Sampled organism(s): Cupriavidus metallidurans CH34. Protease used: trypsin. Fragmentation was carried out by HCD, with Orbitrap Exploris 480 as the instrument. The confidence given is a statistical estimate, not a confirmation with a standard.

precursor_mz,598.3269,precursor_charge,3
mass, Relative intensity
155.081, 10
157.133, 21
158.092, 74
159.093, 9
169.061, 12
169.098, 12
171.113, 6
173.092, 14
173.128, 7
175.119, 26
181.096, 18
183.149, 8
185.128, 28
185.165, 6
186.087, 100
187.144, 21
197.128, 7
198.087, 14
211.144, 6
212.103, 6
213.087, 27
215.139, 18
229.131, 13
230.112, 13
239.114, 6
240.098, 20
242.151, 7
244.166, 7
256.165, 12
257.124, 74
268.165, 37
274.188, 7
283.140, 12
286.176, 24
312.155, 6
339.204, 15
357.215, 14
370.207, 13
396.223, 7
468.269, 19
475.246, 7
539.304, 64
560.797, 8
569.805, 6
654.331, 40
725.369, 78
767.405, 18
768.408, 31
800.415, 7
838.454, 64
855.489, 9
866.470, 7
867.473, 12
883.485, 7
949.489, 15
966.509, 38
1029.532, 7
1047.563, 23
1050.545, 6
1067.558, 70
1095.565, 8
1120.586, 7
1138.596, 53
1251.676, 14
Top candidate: NAALATLATQLADAGHVR
Assignment confidence: confident
Mods: none; Precursor error: -0.2 ppm; Matched intensity: 78%; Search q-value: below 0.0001; From protein: Nucleoside diphosphate hydrolase protein (NUDIX) (Rmet_2237, Q1LL60); Taxon: Cupriavidus metallidurans; Order not shown by the fragments: N1-A2, A5-T6, G15-H16
Peak annotations: internal-AT-H2O (155.081), internal-AL-CO (157.133), a2 (158.092), b2-NH3 (169.061), internal-AT (173.092), y1 (175.119), internal-AL (185.128), b2 (186.087), internal-TL-CO (187.144), internal-TL-H2O (197.128), internal-TQ-H2O (212.103), internal-TL (215.139), a3 (229.131), internal-TQ (230.112), b3-H2O (239.114), b3-NH3 (240.098), internal-QL (242.151), internal-AAL (256.165), b3 (257.124), internal-LAT-H2O (268.165), y2 (274.188), internal-LAT (286.176), internal-ALAT (357.215), b4 (370.207), y4 (468.269), y9-NH3^2+ (475.246), y5 (539.304), y11-H2O^2+ (560.797), y11^2+ (569.805), y6 (654.331), y7 (725.369), y8 (838.454), y9-NH3 (949.489), y9 (966.509), y10 (1067.558), y11-H2O (1120.586), y11 (1138.596), y12 (1251.676)